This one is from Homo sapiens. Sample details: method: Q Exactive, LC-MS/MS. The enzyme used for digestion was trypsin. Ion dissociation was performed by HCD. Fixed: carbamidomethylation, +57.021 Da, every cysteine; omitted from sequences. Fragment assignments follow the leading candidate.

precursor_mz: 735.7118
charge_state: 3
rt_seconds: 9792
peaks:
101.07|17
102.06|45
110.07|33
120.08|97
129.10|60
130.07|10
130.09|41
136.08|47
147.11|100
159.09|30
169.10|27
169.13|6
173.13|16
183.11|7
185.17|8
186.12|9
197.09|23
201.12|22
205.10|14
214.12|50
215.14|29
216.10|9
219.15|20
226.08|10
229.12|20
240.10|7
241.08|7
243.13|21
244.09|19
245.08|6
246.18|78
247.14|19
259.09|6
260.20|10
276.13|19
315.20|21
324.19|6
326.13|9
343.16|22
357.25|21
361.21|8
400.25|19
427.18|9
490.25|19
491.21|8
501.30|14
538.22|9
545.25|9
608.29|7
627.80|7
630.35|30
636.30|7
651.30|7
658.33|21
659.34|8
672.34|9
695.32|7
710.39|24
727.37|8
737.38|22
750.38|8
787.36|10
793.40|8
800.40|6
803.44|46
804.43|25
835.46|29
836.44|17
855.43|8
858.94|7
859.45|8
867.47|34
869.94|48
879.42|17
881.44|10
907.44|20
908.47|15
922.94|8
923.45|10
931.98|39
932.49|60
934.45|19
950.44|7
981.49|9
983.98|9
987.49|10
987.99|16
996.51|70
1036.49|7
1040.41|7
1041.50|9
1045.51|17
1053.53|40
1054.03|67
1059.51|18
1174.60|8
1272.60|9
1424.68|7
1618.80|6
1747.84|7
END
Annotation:
147.11	y1
246.18	y2
361.21	y3
490.25	y4
835.46	y7
710.39	y12^2
803.44	y13^2
867.47	y14^2
931.98	y15^2
996.51	y16^2
1053.53	y17^2
214.12	b2
343.16	b3
636.30	b10^2
129.10	y1-18
130.09	y1-17
858.94	y14-17^2
987.49	y16-18^2
987.99	y16-17^2
197.09	b2-17
326.13	b3-17
627.80	b10-17^2
800.40	b13-17^2
186.12	a2
173.13	SL-28 internal
183.11	SL-18 internal
201.12	SL internal
216.10	NE-28 internal
219.15	VF-28 internal
226.08	NE-18 internal
229.12	EV internal
241.08	EE-18 internal
244.09	NE internal
245.08	ED internal
247.14	VF internal
259.09	EE internal
491.21	FVED internal
101.07	immonium Q
102.06	immonium E
120.08	immonium F
159.09	immonium W
859.45	y14-17^2 iso1
932.49	y15^2 iso1
1054.03	y17^2 iso1
Putative peptide: VNEEQWSLREVVFVEDVK
Reliability: 99%
Modified residues: none
Calculated monoisotopic mass: 2204.1113 Da
Precursor error: +1.0 ppm
Explained intensity: 61%
Backbone bonds with an ion: 12 of 17
From protein: E3 ubiquitin-protein ligase UBR5 (UBR5, O95071)
Protein positions: 646-663
Species: Homo sapiens